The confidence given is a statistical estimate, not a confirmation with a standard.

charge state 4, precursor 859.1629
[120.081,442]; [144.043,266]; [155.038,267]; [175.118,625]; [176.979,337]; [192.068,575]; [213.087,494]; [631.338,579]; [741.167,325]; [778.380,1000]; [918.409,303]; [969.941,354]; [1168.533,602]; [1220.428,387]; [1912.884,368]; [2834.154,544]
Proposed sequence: EETKEEEPQEVDRLPEITIDQFM(ox)DVELR, 60%; or another sequence or form, 40%
Observed mass: 3432.622 Da
Peaks accounted for:
[120.081,442] (immonium F); [144.043,266] (unassigned); [155.038,267] (unassigned); [175.118,625] (y1); [176.979,337] (unassigned); [192.068,575] (unassigned); [213.087,494] (unassigned); [631.338,579] (y5); [741.167,325] (unassigned); [778.380,1000] (y6); [918.409,303] (unassigned); [969.941,354] (b16++); [1168.533,602] (y9); [1220.428,387] (unassigned); [1912.884,368] (unassigned); [2834.154,544] (unassigned)

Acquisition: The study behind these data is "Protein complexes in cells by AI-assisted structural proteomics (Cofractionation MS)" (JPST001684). The analysed material came from Bacillus subtilis subsp. subtilis str. 168. Digestion was done with trypsin. Acquisition was done on Q Exactive.